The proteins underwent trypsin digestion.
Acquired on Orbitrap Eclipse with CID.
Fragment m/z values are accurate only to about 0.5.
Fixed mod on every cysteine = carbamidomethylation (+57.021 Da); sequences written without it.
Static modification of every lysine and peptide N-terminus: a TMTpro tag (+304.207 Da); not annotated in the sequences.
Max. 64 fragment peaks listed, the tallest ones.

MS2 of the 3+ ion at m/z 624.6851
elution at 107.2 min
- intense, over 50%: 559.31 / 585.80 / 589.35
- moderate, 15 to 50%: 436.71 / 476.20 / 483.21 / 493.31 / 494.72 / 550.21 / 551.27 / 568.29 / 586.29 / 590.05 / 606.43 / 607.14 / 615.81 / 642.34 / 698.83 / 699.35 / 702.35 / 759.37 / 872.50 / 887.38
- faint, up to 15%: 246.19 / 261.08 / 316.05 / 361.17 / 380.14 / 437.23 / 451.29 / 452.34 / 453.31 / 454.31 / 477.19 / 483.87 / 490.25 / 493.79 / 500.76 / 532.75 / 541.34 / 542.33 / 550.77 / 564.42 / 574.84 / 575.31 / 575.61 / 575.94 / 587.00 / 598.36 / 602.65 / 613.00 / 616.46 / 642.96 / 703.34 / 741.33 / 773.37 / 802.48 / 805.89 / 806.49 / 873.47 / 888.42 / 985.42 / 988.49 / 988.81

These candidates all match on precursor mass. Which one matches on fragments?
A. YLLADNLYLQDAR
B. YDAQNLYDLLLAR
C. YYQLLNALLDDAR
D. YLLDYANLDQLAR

YYQLLNALLDDAR, candidate C. In terms of matched b and y ions, the counts are 5 for A, 3 for B, 11 for C and 5 for D.

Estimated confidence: probable
Explained peaks:
585.80	b7++
589.35	y5
642.34	b8++
476.20	y4
702.35	y6
493.31	b5++
887.38	y8
698.83	b9++
872.50	b4
759.37	b3
550.21	b6++
773.37	y7
703.34	y6 M+1
361.17	y3
888.42	y8 M+1
541.34	b6-H2O++
500.76	y9++
873.47	b4 M+1
246.19	y2
477.19	y4 M+1
741.33	b3-H2O
985.42	b5